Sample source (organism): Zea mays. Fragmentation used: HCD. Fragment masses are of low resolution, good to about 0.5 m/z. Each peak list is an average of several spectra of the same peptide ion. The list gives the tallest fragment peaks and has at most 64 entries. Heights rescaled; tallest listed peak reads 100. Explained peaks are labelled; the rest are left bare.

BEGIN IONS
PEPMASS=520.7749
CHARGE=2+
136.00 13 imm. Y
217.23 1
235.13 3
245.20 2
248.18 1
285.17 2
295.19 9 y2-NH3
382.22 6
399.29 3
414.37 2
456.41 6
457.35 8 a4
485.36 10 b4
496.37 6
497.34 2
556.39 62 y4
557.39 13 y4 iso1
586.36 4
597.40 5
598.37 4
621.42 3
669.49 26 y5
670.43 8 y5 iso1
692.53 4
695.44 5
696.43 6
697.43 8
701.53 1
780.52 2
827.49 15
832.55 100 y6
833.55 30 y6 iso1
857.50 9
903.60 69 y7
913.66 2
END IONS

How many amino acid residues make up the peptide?
It contains 8 residues.

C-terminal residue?
R, arginine.

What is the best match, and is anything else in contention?
HAYIPFHR
Confidence: probable

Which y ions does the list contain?
y4, y5, y6 and y7.

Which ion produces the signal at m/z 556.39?
m/z 556.39 is labelled y4, which refers to the last 4 residues (PFHR), charge 1+.

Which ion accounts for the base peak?
m/z 832.55 is labelled y6, which refers to the last 6 residues (YIPFHR), charge 1+.

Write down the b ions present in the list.
b4.